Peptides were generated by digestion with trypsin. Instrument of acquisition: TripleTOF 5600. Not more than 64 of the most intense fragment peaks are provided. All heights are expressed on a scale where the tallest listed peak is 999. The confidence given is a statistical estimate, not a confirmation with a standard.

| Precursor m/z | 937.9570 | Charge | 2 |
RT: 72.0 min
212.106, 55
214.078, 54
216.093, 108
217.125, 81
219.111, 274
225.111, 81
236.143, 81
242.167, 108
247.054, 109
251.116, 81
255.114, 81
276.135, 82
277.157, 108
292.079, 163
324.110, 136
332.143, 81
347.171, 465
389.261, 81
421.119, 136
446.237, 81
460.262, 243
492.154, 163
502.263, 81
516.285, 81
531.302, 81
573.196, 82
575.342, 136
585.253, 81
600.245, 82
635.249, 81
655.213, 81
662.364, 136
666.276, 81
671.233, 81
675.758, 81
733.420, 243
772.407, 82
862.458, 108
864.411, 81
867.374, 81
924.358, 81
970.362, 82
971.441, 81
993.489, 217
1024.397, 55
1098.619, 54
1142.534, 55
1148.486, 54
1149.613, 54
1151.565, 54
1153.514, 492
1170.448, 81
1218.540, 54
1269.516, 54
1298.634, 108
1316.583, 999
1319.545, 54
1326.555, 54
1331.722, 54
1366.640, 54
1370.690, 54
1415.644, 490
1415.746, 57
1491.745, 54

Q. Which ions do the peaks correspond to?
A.
575.342  y5+
662.364  y6+
733.420  y7+
862.458  y8+
993.489  y9+
1153.514  y10+
1316.583  y11+
1415.644  y12+
219.111  b2+
347.171  b3+
460.262  b4+
864.411  b7-H2O+
276.135  internal FQ
292.079  internal C[+57.0215]M
421.119  internal C[+57.0215]ME
492.154  internal C[+57.0215]MEA

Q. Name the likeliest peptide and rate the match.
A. AFQIVYC[+57.0215]MEASTDVIK
Match confidence: 0.99

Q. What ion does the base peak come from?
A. m/z 1316.583 is identified as y11+, representing the last 11 residues (YCMEASTDVIK), charge 1+.

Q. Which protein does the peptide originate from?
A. Gamma-interferon-inducible lysosomal thiol reductase (A0A8C7URZ0), residues 138 to 153; number of other genes with the same peptide: 3.

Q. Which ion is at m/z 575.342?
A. Peak m/z 575.342 -> y5+: the last 5 residues (TDVIK), charge 1+.

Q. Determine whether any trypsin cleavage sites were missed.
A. No, none.